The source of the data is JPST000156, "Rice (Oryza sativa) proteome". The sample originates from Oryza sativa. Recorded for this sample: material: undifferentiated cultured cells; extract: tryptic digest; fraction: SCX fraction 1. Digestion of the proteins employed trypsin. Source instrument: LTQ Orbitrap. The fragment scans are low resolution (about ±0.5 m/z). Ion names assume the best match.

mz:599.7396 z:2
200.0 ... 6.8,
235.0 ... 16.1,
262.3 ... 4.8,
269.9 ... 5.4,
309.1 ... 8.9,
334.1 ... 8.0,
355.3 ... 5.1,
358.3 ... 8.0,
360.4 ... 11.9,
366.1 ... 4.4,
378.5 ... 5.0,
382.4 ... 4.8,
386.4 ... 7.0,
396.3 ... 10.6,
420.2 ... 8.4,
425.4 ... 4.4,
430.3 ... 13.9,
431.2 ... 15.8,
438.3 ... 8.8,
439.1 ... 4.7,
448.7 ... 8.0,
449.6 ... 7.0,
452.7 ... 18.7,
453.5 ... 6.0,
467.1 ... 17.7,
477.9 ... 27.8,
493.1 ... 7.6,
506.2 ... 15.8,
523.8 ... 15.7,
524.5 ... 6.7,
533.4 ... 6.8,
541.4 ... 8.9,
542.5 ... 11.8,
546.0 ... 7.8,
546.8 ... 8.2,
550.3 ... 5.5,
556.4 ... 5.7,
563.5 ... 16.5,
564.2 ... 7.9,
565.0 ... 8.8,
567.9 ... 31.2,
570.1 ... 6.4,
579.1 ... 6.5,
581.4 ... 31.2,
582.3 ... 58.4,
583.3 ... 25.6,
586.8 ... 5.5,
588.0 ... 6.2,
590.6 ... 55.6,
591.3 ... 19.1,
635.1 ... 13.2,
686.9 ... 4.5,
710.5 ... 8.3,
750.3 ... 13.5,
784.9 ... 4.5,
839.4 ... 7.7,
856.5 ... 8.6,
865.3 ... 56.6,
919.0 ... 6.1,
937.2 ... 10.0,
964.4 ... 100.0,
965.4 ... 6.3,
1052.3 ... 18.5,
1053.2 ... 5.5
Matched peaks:
ion	m/z
y6	635.1
y7 +D	750.3
y8 +D	865.3
y9 +V	964.4
y10²⁺ +M[Oxidation]	556.4
b2 +SM[Oxidation]	235.0
b3 +V	334.1
b5 +DD	564.2
b9	937.2
b10 +D	1052.3
y6-H2O²⁺	309.1
b4-H2O	431.2
p-H2O²⁺	590.6
y9 isotope	965.4
b10 isotope	1053.2
Suggested sequence: SM[Oxidation]VDDGGC[Carbamidomethyl]VDK
Estimated confidence: secure
Close rivals: none in contention
Formula: C45H75N13O21S2
Error: +0.4 ppm
Cleavages seen: 7 of 10
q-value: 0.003
Residues whose order the peaks leave open: G6-V9